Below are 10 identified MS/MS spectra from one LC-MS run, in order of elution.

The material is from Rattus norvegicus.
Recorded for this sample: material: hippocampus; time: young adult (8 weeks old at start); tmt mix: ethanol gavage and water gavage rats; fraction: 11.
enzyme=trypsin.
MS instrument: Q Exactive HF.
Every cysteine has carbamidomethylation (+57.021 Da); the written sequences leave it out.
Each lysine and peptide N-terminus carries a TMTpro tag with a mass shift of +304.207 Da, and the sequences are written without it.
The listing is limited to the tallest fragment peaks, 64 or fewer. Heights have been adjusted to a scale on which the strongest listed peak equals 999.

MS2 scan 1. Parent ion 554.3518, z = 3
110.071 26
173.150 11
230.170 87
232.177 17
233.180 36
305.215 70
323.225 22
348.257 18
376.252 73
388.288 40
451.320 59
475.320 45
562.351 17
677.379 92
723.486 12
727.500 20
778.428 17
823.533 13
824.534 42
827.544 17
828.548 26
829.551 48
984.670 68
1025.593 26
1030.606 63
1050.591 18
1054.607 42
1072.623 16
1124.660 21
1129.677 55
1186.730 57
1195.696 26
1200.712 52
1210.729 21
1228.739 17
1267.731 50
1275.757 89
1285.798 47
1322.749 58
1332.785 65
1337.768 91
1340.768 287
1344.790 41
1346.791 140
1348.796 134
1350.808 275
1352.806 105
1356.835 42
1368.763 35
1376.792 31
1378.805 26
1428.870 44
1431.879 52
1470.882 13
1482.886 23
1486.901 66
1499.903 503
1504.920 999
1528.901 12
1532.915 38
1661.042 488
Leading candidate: AVSDTKK - very likely
Fragment matches:
- intact tag, 305.215
- a1, 348.257
- b1, 376.252
- y1, 451.320
- b2, 475.320
- b3, 562.351
- b4, 677.379
- b5, 778.428
- y3, 984.670
- y5, 1186.730
- b6, 1210.729
- y6, 1285.798
- p, 1661.042

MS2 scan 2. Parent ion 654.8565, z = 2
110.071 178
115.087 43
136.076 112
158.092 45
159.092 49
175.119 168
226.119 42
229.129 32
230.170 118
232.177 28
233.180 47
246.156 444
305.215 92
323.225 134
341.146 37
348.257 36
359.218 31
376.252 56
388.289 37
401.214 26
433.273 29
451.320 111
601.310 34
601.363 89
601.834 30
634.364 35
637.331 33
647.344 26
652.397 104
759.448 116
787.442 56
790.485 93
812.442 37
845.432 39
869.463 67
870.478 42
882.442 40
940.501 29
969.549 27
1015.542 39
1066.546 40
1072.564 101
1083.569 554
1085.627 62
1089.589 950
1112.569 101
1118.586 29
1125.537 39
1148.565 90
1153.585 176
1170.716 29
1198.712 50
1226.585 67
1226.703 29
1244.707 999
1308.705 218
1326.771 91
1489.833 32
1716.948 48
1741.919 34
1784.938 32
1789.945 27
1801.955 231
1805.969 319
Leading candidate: AGPAWM(ox)VTR - very likely
Fragment matches:
- y1-NH3, 158.092
- imm. W, 159.092
- y1, 175.119
- intact tag, 305.215
- a1, 348.257
- b1, 376.252
- b2, 433.273
- b4, 601.363
- a5, 759.448
- b5, 787.442
- y7-CH4SO, 812.442
- y8-CH4SO, 869.463
- b6-CH4SO, 870.478
- b7-CH4SO, 969.549
- b7-H2O, 1015.542
- p, 1308.705

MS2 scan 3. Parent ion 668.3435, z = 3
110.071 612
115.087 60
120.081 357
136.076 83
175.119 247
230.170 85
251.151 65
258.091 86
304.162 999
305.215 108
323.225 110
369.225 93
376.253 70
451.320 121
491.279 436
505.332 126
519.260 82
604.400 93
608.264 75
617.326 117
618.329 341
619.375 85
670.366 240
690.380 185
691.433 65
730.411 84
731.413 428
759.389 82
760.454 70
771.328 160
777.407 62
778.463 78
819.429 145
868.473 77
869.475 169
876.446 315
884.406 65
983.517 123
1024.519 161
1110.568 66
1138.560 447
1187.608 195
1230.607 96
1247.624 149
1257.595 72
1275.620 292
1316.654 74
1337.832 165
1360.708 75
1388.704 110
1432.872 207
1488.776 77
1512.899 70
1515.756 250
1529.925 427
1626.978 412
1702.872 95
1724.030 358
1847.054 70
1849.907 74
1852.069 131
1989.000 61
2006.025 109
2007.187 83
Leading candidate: GEPTEGFNHLVVDER - very likely
Fragment matches:
- imm. H, 110.071
- imm. F, 120.081
- y1, 175.119
- y2, 304.162
- intact tag, 305.215
- b2, 491.279
- y5, 617.326
- y6, 730.411
- y9-H2O, 1110.568

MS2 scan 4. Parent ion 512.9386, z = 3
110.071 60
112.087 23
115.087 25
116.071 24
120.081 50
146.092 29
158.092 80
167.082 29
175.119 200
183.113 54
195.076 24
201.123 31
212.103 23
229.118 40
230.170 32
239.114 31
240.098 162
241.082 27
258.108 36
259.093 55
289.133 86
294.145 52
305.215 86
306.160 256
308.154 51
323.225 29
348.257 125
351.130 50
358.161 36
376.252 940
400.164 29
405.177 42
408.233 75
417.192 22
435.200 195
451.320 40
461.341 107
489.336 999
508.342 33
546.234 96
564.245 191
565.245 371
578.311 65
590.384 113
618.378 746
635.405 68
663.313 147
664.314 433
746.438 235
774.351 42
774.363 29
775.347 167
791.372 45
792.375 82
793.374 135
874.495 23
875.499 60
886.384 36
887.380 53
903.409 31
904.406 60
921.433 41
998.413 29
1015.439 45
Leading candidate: ALEQQVEEMR - near certain
Fragment matches:
- imm. R-NH3, 112.087
- y1-NH3, 158.092
- y1, 175.119
- internal-VE-CO, 201.123
- internal-VE, 229.118
- internal-EQ-H2O, 240.098
- internal-EE-H2O, 241.082
- internal-EQ, 258.108
- internal-EE, 259.093
- y2-NH3, 289.133
- intact tag, 305.215
- y2, 306.160
- a1, 348.257
- internal-VEE, 358.161
- b1, 376.252
- y3-H2O, 417.192
- y3, 435.200
- a2, 461.341
- b2, 489.336
- y4-H2O, 546.234
- y4, 564.245
- a3, 590.384
- b3, 618.378
- y5, 663.313
- b4, 746.438
- y6-NH3, 774.351
- y6, 791.372
- b5, 874.495

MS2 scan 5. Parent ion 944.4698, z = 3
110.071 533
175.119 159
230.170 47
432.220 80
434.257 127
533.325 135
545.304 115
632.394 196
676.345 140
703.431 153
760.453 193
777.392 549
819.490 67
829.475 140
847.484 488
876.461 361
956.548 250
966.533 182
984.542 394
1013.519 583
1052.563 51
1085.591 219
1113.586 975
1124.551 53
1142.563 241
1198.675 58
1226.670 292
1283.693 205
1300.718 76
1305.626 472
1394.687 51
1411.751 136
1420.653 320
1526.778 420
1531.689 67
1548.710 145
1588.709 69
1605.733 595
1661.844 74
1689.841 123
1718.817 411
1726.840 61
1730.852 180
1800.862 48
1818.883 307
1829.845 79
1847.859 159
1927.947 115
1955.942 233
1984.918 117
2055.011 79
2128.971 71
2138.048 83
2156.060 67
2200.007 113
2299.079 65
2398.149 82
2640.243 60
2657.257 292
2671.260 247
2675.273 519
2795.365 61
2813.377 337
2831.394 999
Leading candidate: EVVAGSHELGQDYEHVTMLQER - near certain
Fragment matches:
- imm. H, 110.071
- y1, 175.119
- y3, 432.220
- b1, 434.257
- b2, 533.325
- y4, 545.304
- b3, 632.394
- y5, 676.345
- b4, 703.431
- b5, 760.453
- y6, 777.392
- a6, 819.490
- b6-H2O, 829.475
- b6, 847.484
- y7, 876.461
- a7, 956.548
- b7-H2O, 966.533
- b7, 984.542
- y8, 1013.519
- a8, 1085.591
- b8, 1113.586
- y9-H2O, 1124.551
- y9, 1142.563
- a9, 1198.675
- b9, 1226.670
- b10, 1283.693
- y10, 1305.626
- b11, 1411.751
- y11, 1420.653
- b12, 1526.778
- y12-NH3, 1531.689
- y12, 1548.710
- y13-NH3, 1588.709
- y13, 1605.733
- a13, 1661.844
- b13, 1689.841
- y14, 1718.817
- b14-H2O, 1800.862
- b14, 1818.883
- y15-H2O, 1829.845
- y15, 1847.859
- a15, 1927.947
- b15, 1955.942
- y16, 1984.918
- b16, 2055.011
- y18, 2128.971
- b17-H2O, 2138.048
- b17, 2156.060
- y19, 2200.007
- y20, 2299.079
- y21, 2398.149
- b21-NH3, 2640.243
- p, 2831.394

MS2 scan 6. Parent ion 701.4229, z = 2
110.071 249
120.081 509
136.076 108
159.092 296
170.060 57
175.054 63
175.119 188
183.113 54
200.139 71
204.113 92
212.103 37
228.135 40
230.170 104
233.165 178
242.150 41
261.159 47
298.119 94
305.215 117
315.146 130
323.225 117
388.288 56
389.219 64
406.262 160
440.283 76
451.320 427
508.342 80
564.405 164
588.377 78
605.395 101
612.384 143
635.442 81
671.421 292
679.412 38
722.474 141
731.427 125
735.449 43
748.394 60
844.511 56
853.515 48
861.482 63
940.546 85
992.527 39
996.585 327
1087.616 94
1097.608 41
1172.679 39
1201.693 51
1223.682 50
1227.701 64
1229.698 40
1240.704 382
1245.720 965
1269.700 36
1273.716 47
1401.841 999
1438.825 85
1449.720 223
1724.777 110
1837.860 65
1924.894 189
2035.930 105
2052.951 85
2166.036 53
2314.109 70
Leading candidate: TPLDLVGGAVR - very likely
Fragment matches:
- y1, 175.119
- intact tag, 305.215
- b1, 406.262
- y7, 671.421
- b4, 731.427
- b5, 844.511
- y10, 996.585
- p, 1401.841

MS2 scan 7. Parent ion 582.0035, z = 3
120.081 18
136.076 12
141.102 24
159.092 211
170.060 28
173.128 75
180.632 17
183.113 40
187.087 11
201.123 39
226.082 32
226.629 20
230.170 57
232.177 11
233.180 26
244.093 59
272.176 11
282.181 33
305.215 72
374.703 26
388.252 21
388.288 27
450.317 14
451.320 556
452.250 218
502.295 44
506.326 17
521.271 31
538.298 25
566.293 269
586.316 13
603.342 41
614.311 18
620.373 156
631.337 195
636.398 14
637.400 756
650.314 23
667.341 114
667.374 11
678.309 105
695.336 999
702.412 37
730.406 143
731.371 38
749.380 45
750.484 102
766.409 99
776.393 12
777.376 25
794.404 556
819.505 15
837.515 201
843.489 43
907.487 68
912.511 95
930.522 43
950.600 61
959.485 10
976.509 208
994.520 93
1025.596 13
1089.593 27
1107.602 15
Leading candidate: M(ox)NEVISLWK - near certain
Fragment matches:
- imm. W, 159.092
- internal-IS-CO, 173.128
- internal-IS-H2O, 183.113
- internal-IS, 201.123
- internal-NE-H2O, 226.082
- internal-NE, 244.093
- intact tag, 305.215
- y1, 451.320
- b1, 452.250
- b2-CH4SO, 502.295
- a2, 538.298
- b2, 566.293
- y2-NH3, 620.373
- b3-CH4SO, 631.337
- y2, 637.400
- a3, 667.341
- b3-NH3, 678.309
- b3, 695.336
- b4-CH4SO, 730.406
- y3, 750.484
- a4, 766.409
- b4-H2O, 776.393
- b4-NH3, 777.376
- b4, 794.404
- y4-H2O, 819.505
- y4, 837.515
- b5-CH4SO, 843.489
- b5, 907.487
- b6-CH4SO, 930.522
- y5, 950.600
- b6-H2O, 976.509
- b6, 994.520
- b7-H2O, 1089.593
- b7, 1107.602

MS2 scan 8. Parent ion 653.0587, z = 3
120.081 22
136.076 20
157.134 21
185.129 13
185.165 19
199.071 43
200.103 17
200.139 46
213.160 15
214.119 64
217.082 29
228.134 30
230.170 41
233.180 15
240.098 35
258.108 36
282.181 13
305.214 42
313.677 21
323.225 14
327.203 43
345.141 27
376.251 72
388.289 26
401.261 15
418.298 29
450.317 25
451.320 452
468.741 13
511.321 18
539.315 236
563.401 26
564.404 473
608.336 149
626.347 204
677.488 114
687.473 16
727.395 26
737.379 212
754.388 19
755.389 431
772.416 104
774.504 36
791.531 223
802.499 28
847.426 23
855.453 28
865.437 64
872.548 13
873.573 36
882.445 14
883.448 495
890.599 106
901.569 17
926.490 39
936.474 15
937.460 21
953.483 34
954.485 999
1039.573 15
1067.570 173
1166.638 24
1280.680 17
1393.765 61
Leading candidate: AYSEQAIVNLLK - near certain
Fragment matches:
- imm. Y, 136.076
- internal-AI-CO, 157.134
- internal-AI, 185.129
- internal-IV-CO, 185.165
- internal-SE-H2O, 199.071
- internal-QA, 200.103
- internal-NL-CO, 200.139
- internal-IV, 213.160
- internal-VN, 214.119
- internal-SE, 217.082
- internal-NL, 228.134
- internal-EQ-H2O, 240.098
- internal-EQ, 258.108
- intact tag, 305.214
- internal-IVN, 327.203
- internal-SEQ, 345.141
- b1, 376.251
- y1, 451.320
- a2, 511.321
- b2, 539.315
- y2, 564.404
- b3-H2O, 608.336
- b3, 626.347
- y3, 677.488
- a4, 727.395
- b4-H2O, 737.379
- b4, 755.389
- y4-NH3, 774.504
- y4, 791.531
- a5, 855.453
- b5-H2O, 865.437
- y5-NH3, 873.573
- b5, 883.448
- y5, 890.599
- a6, 926.490
- b6-H2O, 936.474
- b6-NH3, 937.460
- b6, 954.485
- a7, 1039.573
- b7, 1067.570
- b8, 1166.638
- b9, 1280.680
- b10, 1393.765

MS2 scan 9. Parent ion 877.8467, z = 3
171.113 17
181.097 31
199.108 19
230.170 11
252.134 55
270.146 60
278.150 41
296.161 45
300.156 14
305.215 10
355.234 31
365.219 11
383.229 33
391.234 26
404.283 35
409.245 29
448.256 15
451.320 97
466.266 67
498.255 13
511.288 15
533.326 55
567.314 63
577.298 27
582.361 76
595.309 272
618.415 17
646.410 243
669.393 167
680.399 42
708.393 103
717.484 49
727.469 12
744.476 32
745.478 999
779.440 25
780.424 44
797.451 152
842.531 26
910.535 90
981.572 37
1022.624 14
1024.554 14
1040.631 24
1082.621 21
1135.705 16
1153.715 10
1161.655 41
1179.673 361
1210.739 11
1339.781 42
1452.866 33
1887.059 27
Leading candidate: VELVPPTLGEIPTAIQSMK - near certain
Fragment matches:
- internal-LG, 171.113
- internal-PT-H2O, 181.097
- internal-PT, 199.108
- internal-PTA-H2O, 252.134
- internal-PTA, 270.146
- internal-PPT-H2O, 278.150
- internal-PPT, 296.161
- internal-LGE, 300.156
- intact tag, 305.215
- internal-IPTA, 383.229
- b1, 404.283
- internal-PPTL, 409.245
- y1, 451.320
- internal-PPTLG, 466.266
- internal-PTLGE, 498.255
- internal-PTAIQ, 511.288
- b2, 533.326
- y2, 582.361
- internal-PPTLGE, 595.309
- a3, 618.415
- b3, 646.410
- y3, 669.393
- a4, 717.484
- b4-H2O, 727.469
- b4, 745.478
- y4-H2O, 779.440
- y4-NH3, 780.424
- y4, 797.451
- b5, 842.531
- y5, 910.535
- y6, 981.572
- b7-H2O, 1022.624
- b7, 1040.631
- y7, 1082.621
- b8-H2O, 1135.705
- b8, 1153.715
- y8-H2O, 1161.655
- y8, 1179.673
- b9, 1210.739
- b10, 1339.781
- b11, 1452.866
- y15, 1887.059

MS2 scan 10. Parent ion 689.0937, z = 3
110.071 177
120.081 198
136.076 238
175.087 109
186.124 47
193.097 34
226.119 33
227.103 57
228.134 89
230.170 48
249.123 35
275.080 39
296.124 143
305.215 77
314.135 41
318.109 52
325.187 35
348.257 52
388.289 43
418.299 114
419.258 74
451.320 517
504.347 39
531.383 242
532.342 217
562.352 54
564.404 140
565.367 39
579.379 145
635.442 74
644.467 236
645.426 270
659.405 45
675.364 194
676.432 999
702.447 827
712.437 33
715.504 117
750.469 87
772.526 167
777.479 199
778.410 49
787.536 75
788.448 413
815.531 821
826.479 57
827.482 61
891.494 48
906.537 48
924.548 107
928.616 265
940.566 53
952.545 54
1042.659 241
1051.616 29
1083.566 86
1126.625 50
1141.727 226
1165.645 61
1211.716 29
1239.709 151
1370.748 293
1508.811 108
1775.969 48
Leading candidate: NIIGLLNVFTPQK - near certain
Fragment matches:
- imm. F, 120.081
- internal-PQ, 226.119
- internal-LN, 228.134
- internal-FT, 249.123
- intact tag, 305.215
- b1, 419.258
- y1, 451.320
- a2, 504.347
- b2, 532.342
- y2-NH3, 562.352
- y2, 579.379
- b3, 645.426
- y3-NH3, 659.405
- y3, 676.432
- b4, 702.447
- y4, 777.479
- a5, 787.536
- b5, 815.531
- y5-H2O, 906.537
- y5, 924.548
- b6, 928.616
- b7, 1042.659
- b8, 1141.727